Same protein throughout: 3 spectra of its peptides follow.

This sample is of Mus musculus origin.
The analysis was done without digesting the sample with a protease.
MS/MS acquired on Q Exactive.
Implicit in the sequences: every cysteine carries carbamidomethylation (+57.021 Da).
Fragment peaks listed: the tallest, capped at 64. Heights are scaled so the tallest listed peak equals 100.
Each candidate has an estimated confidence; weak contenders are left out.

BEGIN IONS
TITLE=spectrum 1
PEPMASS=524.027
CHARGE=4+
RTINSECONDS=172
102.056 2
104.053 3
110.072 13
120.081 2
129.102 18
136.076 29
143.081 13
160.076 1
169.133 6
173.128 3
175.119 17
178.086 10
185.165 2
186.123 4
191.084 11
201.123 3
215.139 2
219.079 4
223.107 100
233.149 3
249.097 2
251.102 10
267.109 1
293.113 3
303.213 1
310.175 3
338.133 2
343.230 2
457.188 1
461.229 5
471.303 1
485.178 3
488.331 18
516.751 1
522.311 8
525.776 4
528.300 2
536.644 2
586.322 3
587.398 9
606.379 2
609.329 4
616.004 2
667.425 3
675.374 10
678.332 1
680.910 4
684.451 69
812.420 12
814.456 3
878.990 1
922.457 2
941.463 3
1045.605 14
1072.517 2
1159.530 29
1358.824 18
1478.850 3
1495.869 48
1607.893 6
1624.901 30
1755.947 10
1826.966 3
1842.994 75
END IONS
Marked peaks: y1 175.119, y2 303.213, y4 488.331, y5 587.398, y6 684.451, y10++ 606.379, y11 1358.824, y12 1495.869, y13 1624.901, y14 1755.947, y15 1842.994, b2 251.102, b3 338.133, y4-NH3 471.303, y6-NH3 667.425, y12-NH3 1478.850, y13-NH3 1607.893, a2 223.107, internal-GK 186.123, internal-SM-CO 191.084, internal-SM 219.079, internal-EH-H2O 249.097, internal-EH 267.109, internal-SMEH 485.178, internal-RWGK 528.300, imm E 102.056, imm M 104.053, imm H 110.072, imm F 120.081, imm Y 136.076
Top hit: SYSMEHFRWGKPVGKKR
How sure: confident

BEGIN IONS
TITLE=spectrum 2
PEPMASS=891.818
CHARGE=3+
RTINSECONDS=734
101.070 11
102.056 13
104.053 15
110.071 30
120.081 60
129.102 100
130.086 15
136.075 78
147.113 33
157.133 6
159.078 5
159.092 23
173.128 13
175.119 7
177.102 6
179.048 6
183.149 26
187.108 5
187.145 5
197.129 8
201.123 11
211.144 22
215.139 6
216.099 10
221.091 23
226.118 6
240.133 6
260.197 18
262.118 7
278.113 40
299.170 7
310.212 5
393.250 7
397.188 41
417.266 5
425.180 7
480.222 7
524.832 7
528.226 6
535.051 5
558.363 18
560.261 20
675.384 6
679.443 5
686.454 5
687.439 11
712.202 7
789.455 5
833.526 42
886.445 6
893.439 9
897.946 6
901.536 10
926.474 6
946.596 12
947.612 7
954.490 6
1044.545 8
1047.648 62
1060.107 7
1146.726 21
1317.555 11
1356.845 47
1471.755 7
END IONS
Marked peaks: y1 147.113, y2 260.197, y3++ 187.145, y5 558.363, y6 686.454, y7 833.526, y7++ 417.266, y8 946.596, y9 1047.648, y10 1146.726, y12 1356.845, b2 221.091, b3 278.113, b4 425.180, b12 1317.555, y1-H2O 129.102, y1-NH3 130.086, a4 397.188, internal-VT-CO 173.128, internal-PL-CO 183.149, internal-TL-H2O 197.129, internal-VT 201.123, internal-PL 211.144, internal-TL 215.139, internal-SQ 216.099, internal-GGF 262.118, internal-NAI 299.170, internal-PLV 310.212, imm Q 101.070, imm E 102.056, imm M 104.053, imm F 120.081, imm Y 136.075
Top hit: YGGFMTSEKSQTPLVTLFKNAIIK
How sure: confident

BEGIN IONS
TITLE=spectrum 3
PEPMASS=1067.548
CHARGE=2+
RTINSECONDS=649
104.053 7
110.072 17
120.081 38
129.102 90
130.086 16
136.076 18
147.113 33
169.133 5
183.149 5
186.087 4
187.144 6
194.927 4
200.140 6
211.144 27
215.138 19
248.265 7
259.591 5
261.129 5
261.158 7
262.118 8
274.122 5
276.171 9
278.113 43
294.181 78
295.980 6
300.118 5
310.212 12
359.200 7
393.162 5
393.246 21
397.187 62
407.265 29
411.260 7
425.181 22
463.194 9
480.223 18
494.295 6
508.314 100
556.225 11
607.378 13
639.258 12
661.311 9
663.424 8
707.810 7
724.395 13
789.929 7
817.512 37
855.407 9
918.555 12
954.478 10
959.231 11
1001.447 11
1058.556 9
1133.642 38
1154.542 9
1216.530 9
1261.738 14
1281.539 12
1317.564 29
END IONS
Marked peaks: y1 147.113, y2 294.181, y3 407.265, y4 508.314, y5 607.378, y7 817.512, y8 918.555, y10 1133.642, y11 1261.738, y14++ 789.929, b3 278.113, b4 425.181, b5 556.225, b9 1001.447, b11 1216.530, b12 1317.564, b13++ 707.810, y1-H2O 129.102, y1-NH3 130.086, y2-H2O 276.171, b6-H2O 639.258, b16-H2O++ 855.407, a4 397.187, parent-H2O++ 1058.556, internal-PL-CO 183.149, internal-TL-CO 187.144, internal-PL 211.144, internal-TL 215.138, internal-LF 261.158, internal-GGF 262.118, internal-PLV 310.212, internal-TPLV 411.260, imm M 104.053, imm F 120.081, imm Y 136.076
Top hit: YGGFMTSEKSQTPLVTLFK
How sure: confident

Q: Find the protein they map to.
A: Pro-opiomelanocortin (Pomc, P01193).

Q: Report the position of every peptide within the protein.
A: SYSMEHFRWGKPVGKKR (124-140), YGGFMTSEKSQTPLVTLFK (205-223), YGGFMTSEKSQTPLVTLFKNAIIK (205-228).

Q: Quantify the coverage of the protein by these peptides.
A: 17% (41 of 235 residues).